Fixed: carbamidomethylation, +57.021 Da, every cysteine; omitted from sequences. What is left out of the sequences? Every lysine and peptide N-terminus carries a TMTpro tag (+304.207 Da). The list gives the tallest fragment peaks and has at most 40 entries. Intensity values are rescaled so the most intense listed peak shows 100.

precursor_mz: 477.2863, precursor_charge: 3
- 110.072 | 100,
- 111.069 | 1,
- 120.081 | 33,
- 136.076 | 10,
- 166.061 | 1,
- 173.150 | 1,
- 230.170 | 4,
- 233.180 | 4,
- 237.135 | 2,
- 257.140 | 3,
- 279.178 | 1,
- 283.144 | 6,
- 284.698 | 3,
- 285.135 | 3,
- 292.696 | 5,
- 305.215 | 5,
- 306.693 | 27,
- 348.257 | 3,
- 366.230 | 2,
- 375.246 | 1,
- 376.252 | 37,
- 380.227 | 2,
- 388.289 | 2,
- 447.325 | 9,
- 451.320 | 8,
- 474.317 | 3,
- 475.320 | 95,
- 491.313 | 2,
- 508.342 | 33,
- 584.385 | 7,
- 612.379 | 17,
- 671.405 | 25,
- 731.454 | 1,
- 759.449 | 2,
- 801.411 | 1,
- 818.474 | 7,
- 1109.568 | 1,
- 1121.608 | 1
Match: AVHFYGK, confident, 99%
Chemical formula: C56[13C]14H106N12[15N]4O15; Mass error: -0.3 ppm; Cleavages seen: 6 of 6; Protein: Small glutamine-rich tetratricopeptide repeat-containing protein alpha (SGTA, O43765); Protein positions: 110-116; Organism: Homo sapiens; Measured neutral mass: 1428.837 Da; Peptide ends: one end was not made by the enzyme
Matched peaks:
immonium H 110.072
immonium F 120.081
immonium Y 136.076
internal VH 237.135
internal HF-CO 257.140
internal HF 285.135
intact tag 305.215
b(3)^2 306.693
a(1) 348.257
b(1) 376.252
b(4)^2 380.227
a(2) 447.325
y(1) 451.320
b(2) 475.320
y(2)-NH3 491.313
y(2) 508.342
a(3) 584.385
b(3) 612.379
y(3) 671.405
a(4) 731.454
b(4) 759.449
y(4) 818.474

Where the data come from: Taxonomy: Homo sapiens. Experimental condition: material: cells; health: childhood B cell precursor acute lymphoblastic leukemia; extract: soluble protein after heat treatment; fraction: 56. Protein cleavage by trypsin. Fragmentation by HCD; spectra measured on Q Exactive HF.